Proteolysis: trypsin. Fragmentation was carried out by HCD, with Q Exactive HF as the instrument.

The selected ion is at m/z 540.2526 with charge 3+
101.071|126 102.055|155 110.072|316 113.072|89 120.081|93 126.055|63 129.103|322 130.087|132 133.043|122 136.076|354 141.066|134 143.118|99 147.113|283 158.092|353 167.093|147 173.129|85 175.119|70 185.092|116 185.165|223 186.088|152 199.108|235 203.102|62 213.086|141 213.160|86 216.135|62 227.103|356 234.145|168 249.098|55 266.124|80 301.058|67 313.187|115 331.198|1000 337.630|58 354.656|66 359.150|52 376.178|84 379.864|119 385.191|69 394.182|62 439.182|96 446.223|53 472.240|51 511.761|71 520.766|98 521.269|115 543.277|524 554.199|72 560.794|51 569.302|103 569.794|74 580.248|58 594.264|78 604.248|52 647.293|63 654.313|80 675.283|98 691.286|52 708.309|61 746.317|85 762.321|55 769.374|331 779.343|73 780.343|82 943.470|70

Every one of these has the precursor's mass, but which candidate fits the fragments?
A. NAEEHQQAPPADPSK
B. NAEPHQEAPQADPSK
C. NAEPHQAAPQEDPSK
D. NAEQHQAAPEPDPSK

NAEQHQAAPEPDPSK, choice D. Match counts for b and y ions: 5 for A, 5 for B, 5 for C and 12 for D.

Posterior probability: 99%
Annotated peaks: immonium Q 101.07 | immonium E 102.06 | immonium H 110.07 | y1-H2O 129.10 | y1-NH3 130.09 | y1 147.11 | a2 158.09 | int. PS 185.09 | b2 186.09 | int. PE-CO 199.11 | int. PD 213.09 | y2-H2O 216.14 | int. PE 227.10 | y2 234.15 | int. QH 266.12 | y3-H2O 313.19 | y3 331.20 | b6^2 354.66 | y7^2 385.19 | int. QHQ 394.18 | int. PEPD 439.18 | y4 446.22 | y5 543.28 | b5 580.25 | y6-H2O 654.31 | b6-NH3 691.29 | b6 708.31 | b7-NH3 762.32 | y7 769.37 | b7 779.34